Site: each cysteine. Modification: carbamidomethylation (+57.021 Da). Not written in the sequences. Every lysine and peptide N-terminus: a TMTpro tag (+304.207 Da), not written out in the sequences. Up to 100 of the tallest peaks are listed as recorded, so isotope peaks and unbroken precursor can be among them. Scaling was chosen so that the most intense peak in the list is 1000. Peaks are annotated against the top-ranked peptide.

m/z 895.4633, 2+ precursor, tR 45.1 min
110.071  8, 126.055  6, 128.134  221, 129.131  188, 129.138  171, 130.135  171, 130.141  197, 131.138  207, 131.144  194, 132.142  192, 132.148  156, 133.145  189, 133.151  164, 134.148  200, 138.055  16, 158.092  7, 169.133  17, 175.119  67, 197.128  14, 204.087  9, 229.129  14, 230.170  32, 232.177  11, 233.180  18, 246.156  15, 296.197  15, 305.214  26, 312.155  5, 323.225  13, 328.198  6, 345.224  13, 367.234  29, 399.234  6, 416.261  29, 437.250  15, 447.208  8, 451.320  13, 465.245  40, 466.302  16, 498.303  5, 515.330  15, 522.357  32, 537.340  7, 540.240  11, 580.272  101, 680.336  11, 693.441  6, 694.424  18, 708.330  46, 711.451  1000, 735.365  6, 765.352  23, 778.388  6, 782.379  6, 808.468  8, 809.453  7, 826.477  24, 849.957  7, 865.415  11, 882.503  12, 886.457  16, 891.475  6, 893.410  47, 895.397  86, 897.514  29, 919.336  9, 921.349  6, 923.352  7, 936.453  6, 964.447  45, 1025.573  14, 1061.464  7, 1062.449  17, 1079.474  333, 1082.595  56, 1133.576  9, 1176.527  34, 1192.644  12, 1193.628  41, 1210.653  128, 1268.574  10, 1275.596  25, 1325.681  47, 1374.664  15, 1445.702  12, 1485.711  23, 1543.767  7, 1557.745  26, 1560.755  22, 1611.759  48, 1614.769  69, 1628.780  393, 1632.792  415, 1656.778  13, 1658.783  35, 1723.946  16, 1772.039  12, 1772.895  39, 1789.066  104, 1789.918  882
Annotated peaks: 175.119 y1, 246.156 y2, 345.224 y3, 416.261 y4, 515.330 y5, 711.451 y7, 826.477 y8, 897.514 y9, 1025.573 y10, 1082.595 y11, 1210.653 y12, 1325.681 y13, 465.245 b1, 580.272 b2, 708.330 b3, 765.352 b4, 893.410 b5, 964.447 b6, 1079.474 b7, 1176.527 b8, 1275.596 b9, 1374.664 b10, 1445.702 b11, 158.092 y1-NH3, 229.129 y2-NH3, 328.198 y3-NH3, 399.234 y4-NH3, 498.303 y5-NH3, 694.424 y7-NH3, 808.468 y8-H2O, 809.453 y8-NH3, 1192.644 y12-H2O, 1193.628 y12-NH3, 1061.464 b7-H2O, 1062.449 b7-NH3, 437.250 a1, 680.336 a3, 865.415 a5, 936.453 a6, 886.457 precursor-H2O(2+), 1789.918 precursor, 169.133 int PV-CO, 197.128 int PV, 296.197 int PVV, 312.155 int DPV, 367.234 int PVVA, 466.302 int PVVAV, 537.340 int PVVAVA, 305.214 whole tag, 128.134 reporter ion, 129.131 reporter ion, 129.138 reporter ion, 130.135 reporter ion, 130.141 reporter ion, 131.138 reporter ion, 131.144 reporter ion, 132.142 reporter ion, 132.148 reporter ion, 133.145 reporter ion, 133.151 reporter ion, 134.148 reporter ion
Best candidate: CDQGQADPVVAVAR (99%)
Modifications: only the fixed ones
Precursor error: +0.4 ppm
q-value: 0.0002
Protein's organism: Rattus norvegicus
Order not shown by the fragments: none

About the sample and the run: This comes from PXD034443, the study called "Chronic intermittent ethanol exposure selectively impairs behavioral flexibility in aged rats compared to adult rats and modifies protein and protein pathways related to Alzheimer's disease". organism=Rattus norvegicus. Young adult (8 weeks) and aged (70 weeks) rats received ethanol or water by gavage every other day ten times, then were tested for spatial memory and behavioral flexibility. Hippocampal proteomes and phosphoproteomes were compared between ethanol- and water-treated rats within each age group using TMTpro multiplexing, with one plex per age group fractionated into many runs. For digestion, trypsin was used. Acquisition instrument: Q Exactive HF.